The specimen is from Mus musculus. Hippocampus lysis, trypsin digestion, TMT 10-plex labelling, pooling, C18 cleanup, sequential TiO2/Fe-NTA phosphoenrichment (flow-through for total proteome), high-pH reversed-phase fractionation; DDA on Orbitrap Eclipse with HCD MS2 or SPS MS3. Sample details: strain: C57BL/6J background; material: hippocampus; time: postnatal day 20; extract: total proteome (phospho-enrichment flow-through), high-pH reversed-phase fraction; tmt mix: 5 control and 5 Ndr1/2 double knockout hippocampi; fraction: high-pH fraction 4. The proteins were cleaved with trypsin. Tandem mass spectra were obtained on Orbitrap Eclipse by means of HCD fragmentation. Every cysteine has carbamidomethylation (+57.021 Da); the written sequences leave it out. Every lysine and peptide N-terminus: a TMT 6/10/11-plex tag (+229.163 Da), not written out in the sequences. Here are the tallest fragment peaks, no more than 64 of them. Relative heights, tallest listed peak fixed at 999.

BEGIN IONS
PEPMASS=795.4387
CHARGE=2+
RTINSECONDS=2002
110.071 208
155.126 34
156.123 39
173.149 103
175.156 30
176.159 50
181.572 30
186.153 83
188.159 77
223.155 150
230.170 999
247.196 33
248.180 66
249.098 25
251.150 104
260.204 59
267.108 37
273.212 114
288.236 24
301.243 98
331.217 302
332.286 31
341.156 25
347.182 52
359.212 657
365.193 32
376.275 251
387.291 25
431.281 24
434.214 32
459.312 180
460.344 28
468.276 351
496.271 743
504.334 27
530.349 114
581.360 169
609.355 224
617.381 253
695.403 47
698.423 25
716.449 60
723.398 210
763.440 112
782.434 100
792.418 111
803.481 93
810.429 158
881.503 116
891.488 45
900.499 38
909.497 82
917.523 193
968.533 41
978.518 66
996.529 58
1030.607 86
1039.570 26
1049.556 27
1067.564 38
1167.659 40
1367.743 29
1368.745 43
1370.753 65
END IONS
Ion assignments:
m/z 376.28: y1 +K
m/z 359.21: b1 +E
m/z 496.27: b2 +H
m/z 609.36: b3 +I
m/z 723.40: b4 +N
m/z 810.43: b5 +S
m/z 909.50: b6 +V
m/z 996.53: b7 +S
m/z 1067.56: b8 +A
m/z 459.31: y2-64
m/z 530.35: y3-64
m/z 617.38: y4-64
m/z 716.45: y5-64
m/z 803.48: y6-64
m/z 917.52: y7-64
m/z 1030.61: y8-64
m/z 1167.66: y9-64
m/z 792.42: b5-18
m/z 891.49: b6-18
m/z 978.52: b7-18
m/z 1049.56: b8-18
m/z 331.22: a1
m/z 468.28: a2
m/z 581.36: a3
m/z 695.40: a4
m/z 782.43: a5
m/z 881.50: a6
m/z 968.53: a7
m/z 1039.57: a8
m/z 763.44: prec-64(2+)
m/z 223.16: internal HI-28
m/z 251.15: internal HI
m/z 365.19: internal HIN
m/z 110.07: immonium H
m/z 230.17: tag ion
Assignment: EHINSVSAM[Oxidation]K
Posterior probability: 99%
Runners-up: none
Mods: oxidation on M9
Monoisotopic mass: 1588.8649 Da
Precursor error: -1.3 ppm
Share of listed intensity explained: 83%
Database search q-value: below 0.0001
Organism: Mus musculus
Neutral mass: 1588.863 Da
Residues whose order the peaks leave open: none